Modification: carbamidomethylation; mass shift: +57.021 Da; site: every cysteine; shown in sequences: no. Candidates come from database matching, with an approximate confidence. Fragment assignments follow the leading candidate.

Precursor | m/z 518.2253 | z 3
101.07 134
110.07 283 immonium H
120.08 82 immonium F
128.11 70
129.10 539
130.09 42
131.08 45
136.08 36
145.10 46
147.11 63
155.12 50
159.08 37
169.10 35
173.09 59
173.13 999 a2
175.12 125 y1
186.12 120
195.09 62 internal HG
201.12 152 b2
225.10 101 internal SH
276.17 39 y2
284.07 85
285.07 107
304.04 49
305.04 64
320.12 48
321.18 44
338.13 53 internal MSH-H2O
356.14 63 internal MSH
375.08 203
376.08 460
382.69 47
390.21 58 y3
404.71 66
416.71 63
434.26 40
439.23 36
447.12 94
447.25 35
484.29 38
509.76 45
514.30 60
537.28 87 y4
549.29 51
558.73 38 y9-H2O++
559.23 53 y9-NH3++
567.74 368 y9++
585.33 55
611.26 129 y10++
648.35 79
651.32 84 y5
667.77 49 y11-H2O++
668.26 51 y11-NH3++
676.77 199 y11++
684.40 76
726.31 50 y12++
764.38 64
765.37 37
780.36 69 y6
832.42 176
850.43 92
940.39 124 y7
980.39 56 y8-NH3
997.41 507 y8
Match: TVMSHGCENFNTR (confidence 99%)
Elemental formula: C62H97N21O22S2; Calculated monoisotopic mass: 1551.6558 Da; Explained intensity: 53%; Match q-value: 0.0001; Protein: Mitochondrial nucleoid-associated protein 1 (MTNAP1, Q9BSJ5); Measured neutral mass: 1551.654 Da; Residues whose order the peaks leave open: none

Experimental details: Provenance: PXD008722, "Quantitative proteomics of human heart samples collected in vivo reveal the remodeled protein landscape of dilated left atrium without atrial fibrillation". The material is from Homo sapiens. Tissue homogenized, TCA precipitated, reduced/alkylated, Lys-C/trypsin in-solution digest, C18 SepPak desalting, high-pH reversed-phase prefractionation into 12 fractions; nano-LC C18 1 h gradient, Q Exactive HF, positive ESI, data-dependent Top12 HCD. Sample details: material: right atrium biopsy; clinical group: mitral valve regurgitation; fraction: 2. The digesting enzyme was trypsin. Fragmented using HCD.